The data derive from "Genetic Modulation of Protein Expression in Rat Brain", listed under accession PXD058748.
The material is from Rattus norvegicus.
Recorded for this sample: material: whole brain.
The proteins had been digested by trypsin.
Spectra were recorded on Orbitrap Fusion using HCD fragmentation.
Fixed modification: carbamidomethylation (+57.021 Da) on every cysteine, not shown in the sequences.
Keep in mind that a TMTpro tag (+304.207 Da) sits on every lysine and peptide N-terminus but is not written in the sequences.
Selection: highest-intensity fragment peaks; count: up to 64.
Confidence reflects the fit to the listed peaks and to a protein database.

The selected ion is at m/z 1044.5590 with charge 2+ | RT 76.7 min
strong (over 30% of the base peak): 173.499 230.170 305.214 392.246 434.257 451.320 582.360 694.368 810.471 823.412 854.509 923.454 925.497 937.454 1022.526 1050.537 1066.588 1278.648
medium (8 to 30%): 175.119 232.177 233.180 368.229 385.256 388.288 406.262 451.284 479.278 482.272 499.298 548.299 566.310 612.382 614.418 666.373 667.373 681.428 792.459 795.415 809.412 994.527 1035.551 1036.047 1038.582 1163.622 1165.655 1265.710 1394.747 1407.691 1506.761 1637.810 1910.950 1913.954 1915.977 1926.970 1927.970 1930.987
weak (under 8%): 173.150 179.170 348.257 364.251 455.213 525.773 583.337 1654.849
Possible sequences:
- SSSQENLLDEVMK - 0.99
Precursor mass error: -1.5 ppm
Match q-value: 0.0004
Protein match: Coiled coil domain containing 88A (Ccdc88a, A0ABK0LW68)
Taxon: Rattus norvegicus
Annotation: whole tag = 305.214, a1 = 364.251, b1 = 392.246, a2 = 451.284, y1 = 451.320, b2 = 479.278, b3-H2O = 548.299, b3 = 566.310, y2 = 582.360, a4 = 666.373, y3 = 681.428, b4 = 694.368, y4-H2O = 792.459, a5 = 795.415, y4 = 810.471, b5 = 823.412, y5 = 925.497, b6 = 937.454, prec-H2O++ = 1035.551, prec-NH3++ = 1036.047, y6 = 1038.582, b7 = 1050.537, b8 = 1163.622, y8 = 1265.710, b9 = 1278.648, y9 = 1394.747, b10 = 1407.691, b11 = 1506.761, b12 = 1637.810
Likely interfering peptide: ENFNNVPDLELNPIR (2+), giving y1 = 175.119, y3 = 385.256, y4 = 499.298, y5 = 612.382, b4 = 809.412, y7 = 854.509, b5 = 923.454, b6 = 1022.526, y9 = 1066.588, y10 = 1165.655, y14 = 1654.849